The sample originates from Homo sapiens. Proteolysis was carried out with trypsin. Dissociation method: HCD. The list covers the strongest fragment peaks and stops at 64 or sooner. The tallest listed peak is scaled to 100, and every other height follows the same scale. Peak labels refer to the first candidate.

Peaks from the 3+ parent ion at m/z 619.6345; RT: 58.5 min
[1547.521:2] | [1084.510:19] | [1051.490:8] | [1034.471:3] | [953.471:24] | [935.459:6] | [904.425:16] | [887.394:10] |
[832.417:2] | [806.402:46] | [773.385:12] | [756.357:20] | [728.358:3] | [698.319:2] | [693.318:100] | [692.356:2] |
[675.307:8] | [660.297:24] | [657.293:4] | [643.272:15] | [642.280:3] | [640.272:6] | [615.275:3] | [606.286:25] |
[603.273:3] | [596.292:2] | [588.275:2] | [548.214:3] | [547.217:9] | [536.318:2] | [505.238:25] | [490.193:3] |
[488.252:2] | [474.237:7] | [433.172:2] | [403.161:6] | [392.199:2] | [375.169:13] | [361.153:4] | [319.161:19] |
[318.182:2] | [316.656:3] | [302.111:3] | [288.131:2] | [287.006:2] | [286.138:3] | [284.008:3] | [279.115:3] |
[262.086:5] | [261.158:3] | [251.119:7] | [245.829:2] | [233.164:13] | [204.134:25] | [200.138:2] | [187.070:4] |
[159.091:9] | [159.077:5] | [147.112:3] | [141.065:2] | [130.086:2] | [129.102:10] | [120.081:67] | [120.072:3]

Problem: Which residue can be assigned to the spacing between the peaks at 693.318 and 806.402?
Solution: Gap 113.084: leucine or isoleucine (L/I), residue mass 113.084.

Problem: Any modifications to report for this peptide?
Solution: Yes, this peptide carries oxidation on M4.

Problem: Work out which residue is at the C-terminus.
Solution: The residue is lysine (K).

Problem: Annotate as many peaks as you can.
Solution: 147.112 is y1 | 204.134 is y2 | 319.161 is y3 | 505.238 is y4 | 606.286 is y5 | 693.318 is y6 | 806.402 is y7 | 953.471 is y8 | 1084.510 is y9 | 187.070 is b2 | 286.138 is b3 | 433.172 is b4 | 547.217 is b5 | 660.297 is b6 | 773.385 is b7 | 904.425 is b8 | 1051.490 is b9 | 129.102 is y1-H2O | 130.086 is y1-NH3 | 588.275 is y5-H2O | 675.307 is y6-H2O | 935.459 is y8-H2O | 643.272 is b6-NH3 | 756.357 is b7-NH3 | 887.394 is b8-NH3 | 1034.471 is b9-NH3 | 159.077 is a2 | 233.164 is internal FL-CO | 251.119 is internal MF-CO | 261.158 is internal FL | 262.086 is internal M[Oxidation]N | 279.115 is internal MF | 288.131 is internal TW | 302.111 is internal WD | 361.153 is internal VM[Oxidation]N | 375.169 is internal M[Oxidation]NL | 392.199 is internal LMF | 403.161 is internal TWD | 474.237 is internal VM[Oxidation]NL | 488.252 is internal M[Oxidation]NLL | 490.193 is internal EVM[Oxidation]N | 120.081 is F immonium | 159.091 is W immonium

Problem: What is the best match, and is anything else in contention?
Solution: GEVM[Oxidation]NLLMFLSTWDGK (prob. 99%)

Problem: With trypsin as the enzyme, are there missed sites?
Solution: Missed cleavages: none.